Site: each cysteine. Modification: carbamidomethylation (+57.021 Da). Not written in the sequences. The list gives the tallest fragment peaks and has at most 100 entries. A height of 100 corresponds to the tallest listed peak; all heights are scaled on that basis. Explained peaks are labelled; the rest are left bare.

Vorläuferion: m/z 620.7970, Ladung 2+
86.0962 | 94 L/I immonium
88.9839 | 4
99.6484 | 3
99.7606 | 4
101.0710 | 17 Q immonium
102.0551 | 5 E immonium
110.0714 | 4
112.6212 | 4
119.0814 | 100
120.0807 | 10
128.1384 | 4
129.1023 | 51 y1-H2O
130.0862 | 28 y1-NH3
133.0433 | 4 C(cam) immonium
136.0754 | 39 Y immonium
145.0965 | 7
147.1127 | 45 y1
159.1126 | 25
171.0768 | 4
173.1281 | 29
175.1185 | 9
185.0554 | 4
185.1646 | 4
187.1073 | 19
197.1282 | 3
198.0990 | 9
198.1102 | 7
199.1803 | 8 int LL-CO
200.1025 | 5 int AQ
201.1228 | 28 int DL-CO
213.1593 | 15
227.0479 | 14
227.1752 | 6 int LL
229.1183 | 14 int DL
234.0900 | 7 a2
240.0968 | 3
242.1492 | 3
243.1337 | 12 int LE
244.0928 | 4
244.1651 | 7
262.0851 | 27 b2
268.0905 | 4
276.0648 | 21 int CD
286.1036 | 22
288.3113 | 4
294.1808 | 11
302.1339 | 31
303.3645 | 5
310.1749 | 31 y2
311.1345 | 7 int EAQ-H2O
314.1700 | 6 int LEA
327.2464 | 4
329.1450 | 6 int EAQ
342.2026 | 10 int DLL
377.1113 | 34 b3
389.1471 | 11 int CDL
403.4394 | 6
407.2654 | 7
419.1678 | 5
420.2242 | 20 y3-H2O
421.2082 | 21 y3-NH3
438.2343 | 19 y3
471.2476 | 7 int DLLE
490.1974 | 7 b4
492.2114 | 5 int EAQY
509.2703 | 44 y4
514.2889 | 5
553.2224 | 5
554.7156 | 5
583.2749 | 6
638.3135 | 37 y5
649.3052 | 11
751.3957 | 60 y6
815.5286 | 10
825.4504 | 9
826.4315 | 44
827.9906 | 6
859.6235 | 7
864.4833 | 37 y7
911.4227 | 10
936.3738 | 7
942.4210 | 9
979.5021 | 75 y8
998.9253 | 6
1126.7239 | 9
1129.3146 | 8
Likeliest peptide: TCDLLEAQYK
Confidence: 99%
Modifications: only the fixed ones | Formula: C53H85N13O19S | Mass error: -0.9 ppm | Matched intensity: 60% | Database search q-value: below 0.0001 | Organism: Schistosoma mansoni | Neutral mass: 1239.579 Da

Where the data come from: Source species: Schistosoma mansoni. The sample: material: esophageal fragment of adult worm; time: adult, 45 days after mouse infection. The protein sample was treated with trypsin for digestion. The spectra were recorded on Q Exactive HF.